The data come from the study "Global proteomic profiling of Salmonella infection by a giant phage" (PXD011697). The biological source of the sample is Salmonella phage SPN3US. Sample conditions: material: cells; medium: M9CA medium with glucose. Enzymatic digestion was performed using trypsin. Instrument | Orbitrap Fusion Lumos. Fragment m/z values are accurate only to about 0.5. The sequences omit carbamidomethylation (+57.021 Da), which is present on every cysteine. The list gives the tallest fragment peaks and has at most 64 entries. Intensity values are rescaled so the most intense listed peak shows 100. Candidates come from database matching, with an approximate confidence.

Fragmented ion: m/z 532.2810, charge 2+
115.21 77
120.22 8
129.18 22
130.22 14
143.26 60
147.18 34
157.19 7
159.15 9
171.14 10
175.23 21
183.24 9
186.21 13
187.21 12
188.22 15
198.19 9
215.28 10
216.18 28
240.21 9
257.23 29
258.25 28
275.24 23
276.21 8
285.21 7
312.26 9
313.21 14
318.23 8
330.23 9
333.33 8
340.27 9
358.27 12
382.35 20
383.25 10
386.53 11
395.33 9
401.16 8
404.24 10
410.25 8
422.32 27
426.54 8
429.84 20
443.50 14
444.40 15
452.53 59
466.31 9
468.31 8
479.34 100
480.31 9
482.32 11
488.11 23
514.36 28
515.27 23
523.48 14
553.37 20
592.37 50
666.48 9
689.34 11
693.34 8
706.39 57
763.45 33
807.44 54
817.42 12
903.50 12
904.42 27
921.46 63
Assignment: AANTNLGFQK
Confidence in the match: 0.99
Mods: none | Calculated mass: 1062.5458 Da | Error: +1.5 ppm | Matched intensity: 52% | Bond coverage: 8 of 9 | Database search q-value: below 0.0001
Interpreted peaks:
y1	147.18
y2	275.24
y3	422.32
y4	479.34
y5	592.37
y6	706.39
y7	807.44
y8	921.46
b2	143.26
b3	257.23
b4	358.27
y1-H2O	129.18
y8-H2O	903.50
b3-NH3	240.21
b4-H2O	340.27
a2	115.21
a4	330.23
y7++ or y3-H2O	404.24
parent-H2O++	523.48
imm(F)	120.22
y4 13C	480.31